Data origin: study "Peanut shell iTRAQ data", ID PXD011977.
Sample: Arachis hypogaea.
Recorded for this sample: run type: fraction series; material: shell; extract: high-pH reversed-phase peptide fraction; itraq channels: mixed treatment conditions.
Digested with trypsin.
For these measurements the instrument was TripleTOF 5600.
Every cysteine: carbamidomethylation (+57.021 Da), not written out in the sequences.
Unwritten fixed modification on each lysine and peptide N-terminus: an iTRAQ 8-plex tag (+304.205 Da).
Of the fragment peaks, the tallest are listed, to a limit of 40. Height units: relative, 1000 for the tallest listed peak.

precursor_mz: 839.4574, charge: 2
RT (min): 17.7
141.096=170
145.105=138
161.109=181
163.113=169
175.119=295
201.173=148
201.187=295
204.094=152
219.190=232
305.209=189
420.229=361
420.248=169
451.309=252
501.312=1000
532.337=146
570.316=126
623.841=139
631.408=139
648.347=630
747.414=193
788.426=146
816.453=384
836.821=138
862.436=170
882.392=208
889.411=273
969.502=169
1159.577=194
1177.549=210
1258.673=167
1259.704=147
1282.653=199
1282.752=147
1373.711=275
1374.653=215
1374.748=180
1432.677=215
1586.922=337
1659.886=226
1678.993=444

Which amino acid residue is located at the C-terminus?
R = arginine.

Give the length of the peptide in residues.
The peptide has 12 residues.

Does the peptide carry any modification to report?
Yes, the peptide bears deamidation on N8.

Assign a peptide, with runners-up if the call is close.
1) DVEVDLSN(deam)QVVR | 0.98

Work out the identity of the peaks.
175.119 (y1+), 305.209 (whole tag), 420.248 (b1+), 501.312 (y4+), 648.347 (b3+), 747.414 (b4+), 816.453 (y7+), 862.436 (b5+), 1159.577 (y10+), 1258.673 (y11+)

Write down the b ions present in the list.
b1, b3, b4 and b5.